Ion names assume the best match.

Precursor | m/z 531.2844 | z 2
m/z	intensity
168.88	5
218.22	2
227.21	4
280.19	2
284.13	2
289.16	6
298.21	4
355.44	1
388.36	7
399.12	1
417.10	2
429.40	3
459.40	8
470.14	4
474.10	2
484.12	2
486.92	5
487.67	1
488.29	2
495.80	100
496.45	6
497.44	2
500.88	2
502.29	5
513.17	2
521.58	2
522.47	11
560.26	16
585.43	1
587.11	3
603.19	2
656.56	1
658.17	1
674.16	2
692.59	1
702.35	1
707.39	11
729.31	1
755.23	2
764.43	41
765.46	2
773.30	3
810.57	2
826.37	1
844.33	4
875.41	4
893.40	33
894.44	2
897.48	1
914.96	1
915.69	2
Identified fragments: b2 168.88, b3-18 280.19, y3 289.16, b3 298.21, y4 388.36, y5 459.40, y10^2+ 495.80, b5 502.29, precursor-18^2+ 522.47, y6 560.26, y7 707.39, b8-18 755.23, y8 764.43, y8 isotope 765.46, b8 773.30, b9 844.33, y9-18 875.41, y9 893.40, y9 isotope 894.44
First choice: APEGFTAVAAK
Certainty: 0.99
Not ruled out: n/a
Monoisotopic mass: 1060.5553 Da | Precursor mass error: -1.0 ppm | Source protein: Pyruvate:ferredoxin oxidoreductase (nifJ_3, A0A136WEC6) | Location: 719-729 | Residues the ladder does not order: A10-K11

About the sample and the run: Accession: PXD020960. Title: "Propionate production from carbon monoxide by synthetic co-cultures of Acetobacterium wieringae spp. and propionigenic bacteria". Species in the dataset: Acetobacterium wieringae and Anaerotignum neopropionicum DSM 3847. Sample details: strain: Acetobacterium wieringae strain JM + Anaerotignum neopropionicum DSM 3847; material: cell pellet; treatment: carbon monoxide with 20 mM acetate; medium: basal medium with 1 mM formate, 0.1 g/L yeast extract, 20 mM acetate, CO/N2/CO2 (50:30:20) headspace; time: day 15; extract: SDS lysate, in-gel trypsin digest; fraction: gel slice 1. Proteins were subjected to digestion with trypsin. Instrument and fragmentation method: LTQ Orbitrap, CID. Fragment m/z values are accurate only to about 0.5.